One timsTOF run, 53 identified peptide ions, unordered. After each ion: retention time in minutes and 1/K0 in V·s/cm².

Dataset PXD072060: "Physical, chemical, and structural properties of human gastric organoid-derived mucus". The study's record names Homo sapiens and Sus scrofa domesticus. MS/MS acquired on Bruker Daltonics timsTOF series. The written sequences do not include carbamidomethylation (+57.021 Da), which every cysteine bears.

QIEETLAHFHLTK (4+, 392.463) RT 38.0 min; 1/K0 = 0.691
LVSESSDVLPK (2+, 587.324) RT 23.9 min; 1/K0 = 0.865
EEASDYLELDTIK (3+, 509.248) RT 39.2 min; 1/K0 = 0.765
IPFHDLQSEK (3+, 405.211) RT 21.7 min; 1/K0 = 0.695
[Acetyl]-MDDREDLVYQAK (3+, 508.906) RT 28.7 min; 1/K0 = 0.768
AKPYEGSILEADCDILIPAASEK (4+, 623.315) RT 49.6 min; 1/K0 = 0.834
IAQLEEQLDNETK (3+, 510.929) RT 28.2 min; 1/K0 = 0.773
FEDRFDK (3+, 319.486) RT 12.7 min; 1/K0 = 0.655
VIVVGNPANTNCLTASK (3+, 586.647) RT 31.2 min; 1/K0 = 0.826
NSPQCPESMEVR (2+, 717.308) RT 17.5 min; 1/K0 = 0.923
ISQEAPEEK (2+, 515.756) RT 7.1 min; 1/K0 = 0.801
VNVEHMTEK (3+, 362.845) RT 11.7 min; 1/K0 = 0.679
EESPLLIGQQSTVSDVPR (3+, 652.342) RT 39.0 min; 1/K0 = 0.846
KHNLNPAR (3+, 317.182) RT 2.5 min; 1/K0 = 0.679
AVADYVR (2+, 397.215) RT 13.5 min; 1/K0 = 0.756
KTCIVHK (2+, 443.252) RT 2.0 min; 1/K0 = 0.768
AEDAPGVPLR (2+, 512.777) RT 20.2 min; 1/K0 = 0.798
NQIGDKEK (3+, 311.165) RT 1.8 min; 1/K0 = 0.655
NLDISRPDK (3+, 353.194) RT 14.9 min; 1/K0 = 0.686
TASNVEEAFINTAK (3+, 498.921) RT 34.0 min; 1/K0 = 0.789
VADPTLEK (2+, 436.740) RT 11.7 min; 1/K0 = 0.772
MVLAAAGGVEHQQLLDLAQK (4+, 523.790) RT 45.5 min; 1/K0 = 0.790
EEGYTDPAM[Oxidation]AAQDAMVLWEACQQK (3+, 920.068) RT 61.1 min; 1/K0 = 1.070
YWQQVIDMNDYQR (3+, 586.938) RT 40.8 min; 1/K0 = 0.833
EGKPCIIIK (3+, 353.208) RT 18.5 min; 1/K0 = 0.711
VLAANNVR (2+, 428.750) RT 12.0 min; 1/K0 = 0.754
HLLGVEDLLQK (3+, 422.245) RT 42.6 min; 1/K0 = 0.720
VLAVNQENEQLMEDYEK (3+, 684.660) RT 37.4 min; 1/K0 = 0.891
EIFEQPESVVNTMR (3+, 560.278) RT 40.4 min; 1/K0 = 0.821
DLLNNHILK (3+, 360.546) RT 30.3 min; 1/K0 = 0.688
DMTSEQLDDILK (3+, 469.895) RT 41.7 min; 1/K0 = 0.724
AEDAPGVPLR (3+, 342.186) RT 20.3 min; 1/K0 = 0.711
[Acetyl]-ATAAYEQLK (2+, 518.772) RT 26.3 min; 1/K0 = 0.835
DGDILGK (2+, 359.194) RT 10.3 min; 1/K0 = 0.685
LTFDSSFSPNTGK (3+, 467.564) RT 32.3 min; 1/K0 = 0.745
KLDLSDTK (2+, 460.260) RT 10.5 min; 1/K0 = 0.794
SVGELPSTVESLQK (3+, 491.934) RT 33.7 min; 1/K0 = 0.770
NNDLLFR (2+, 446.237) RT 25.7 min; 1/K0 = 0.765
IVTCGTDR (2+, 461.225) RT 5.2 min; 1/K0 = 0.787
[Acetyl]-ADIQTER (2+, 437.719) RT 12.3 min; 1/K0 = 0.759
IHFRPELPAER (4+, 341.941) RT 28.3 min; 1/K0 = 0.683
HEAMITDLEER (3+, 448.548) RT 25.0 min; 1/K0 = 0.738
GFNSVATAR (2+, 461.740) RT 13.6 min; 1/K0 = 0.778
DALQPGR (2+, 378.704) RT 5.7 min; 1/K0 = 0.732
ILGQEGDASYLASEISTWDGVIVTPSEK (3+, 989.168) RT 66.7 min; 1/K0 = 1.005
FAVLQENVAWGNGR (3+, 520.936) RT 41.0 min; 1/K0 = 0.785
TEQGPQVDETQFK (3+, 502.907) RT 21.1 min; 1/K0 = 0.762
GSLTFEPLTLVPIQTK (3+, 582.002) RT 60.1 min; 1/K0 = 0.849
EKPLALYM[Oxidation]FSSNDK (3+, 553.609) RT 41.3 min; 1/K0 = 0.763
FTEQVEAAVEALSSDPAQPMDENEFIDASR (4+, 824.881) RT 62.3 min; 1/K0 = 0.976
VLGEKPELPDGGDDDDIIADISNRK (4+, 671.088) RT 46.7 min; 1/K0 = 0.877
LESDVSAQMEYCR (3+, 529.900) RT 24.8 min; 1/K0 = 0.813
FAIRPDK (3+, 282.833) RT 13.9 min; 1/K0 = 0.651